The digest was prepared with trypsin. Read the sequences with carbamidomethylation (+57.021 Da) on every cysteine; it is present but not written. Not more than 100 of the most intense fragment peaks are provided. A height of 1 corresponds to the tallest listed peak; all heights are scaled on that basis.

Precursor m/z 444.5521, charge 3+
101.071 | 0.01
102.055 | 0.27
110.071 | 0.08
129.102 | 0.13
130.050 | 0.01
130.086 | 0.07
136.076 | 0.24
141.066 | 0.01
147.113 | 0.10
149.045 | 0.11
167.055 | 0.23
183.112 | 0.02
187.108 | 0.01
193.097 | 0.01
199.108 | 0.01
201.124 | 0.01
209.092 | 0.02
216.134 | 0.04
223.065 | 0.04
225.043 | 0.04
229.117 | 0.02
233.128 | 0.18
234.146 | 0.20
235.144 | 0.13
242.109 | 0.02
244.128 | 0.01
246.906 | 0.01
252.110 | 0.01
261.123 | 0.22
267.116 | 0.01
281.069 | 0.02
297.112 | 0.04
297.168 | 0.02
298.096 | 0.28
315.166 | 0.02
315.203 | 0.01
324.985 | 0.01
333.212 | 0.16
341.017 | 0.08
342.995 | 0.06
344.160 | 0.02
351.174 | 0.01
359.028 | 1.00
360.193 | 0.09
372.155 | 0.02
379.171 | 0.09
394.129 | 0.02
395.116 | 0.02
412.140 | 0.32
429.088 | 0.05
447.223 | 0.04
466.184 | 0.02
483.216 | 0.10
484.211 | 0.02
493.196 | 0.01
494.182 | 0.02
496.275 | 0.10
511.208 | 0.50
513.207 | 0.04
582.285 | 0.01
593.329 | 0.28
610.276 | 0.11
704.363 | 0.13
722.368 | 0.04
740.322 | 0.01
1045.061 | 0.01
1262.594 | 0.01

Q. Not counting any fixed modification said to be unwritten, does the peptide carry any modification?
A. No modifications to list.

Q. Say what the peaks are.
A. [(102.055, "imm(E)"), (110.071, "imm(H)"), (129.102, "y1-H2O+"), (130.086, "y1-NH3+"), (136.076, "imm(Y)"), (147.113, "y1+"), (187.108, "internal-VS"), (201.124, "internal-VE-CO"), (216.134, "y2-H2O+"), (229.117, "internal-VE"), (233.128, "internal-PY-CO"), (234.146, "y2+"), (252.110, "internal-HN"), (261.123, "internal-PY"), (297.168, "y5++"), (298.096, "b2+"), (315.203, "y3-H2O+"), (333.212, "y3+"), (360.193, "internal-PYV"), (394.129, "b3-H2O+"), (395.116, "b3-NH3+"), (412.140, "b3+"), (447.223, "internal-PYVS"), (483.216, "a4+"), (493.196, "b4-H2O+"), (494.182, "b4-NH3+"), (496.275, "y4+"), (511.208, "b4+"), (582.285, "a5+"), (593.329, "y5+"), (610.276, "b5+"), (704.363, "y6-H2O+"), (722.368, "y6+")]

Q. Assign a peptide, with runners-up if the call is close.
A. {"CHNVVEPYVSK": "99%"}

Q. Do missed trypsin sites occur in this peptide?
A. Missed cleavages: none.

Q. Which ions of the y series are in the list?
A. y1, y2, y3, y4, y5 and y6.

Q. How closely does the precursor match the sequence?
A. Compared with the calculated m/z (444.5519), the error amounts to +0.4 ppm.

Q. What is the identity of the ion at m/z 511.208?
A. That peak, m/z 511.208, is b4+: the first 4 residues (CHNV), charge 1+.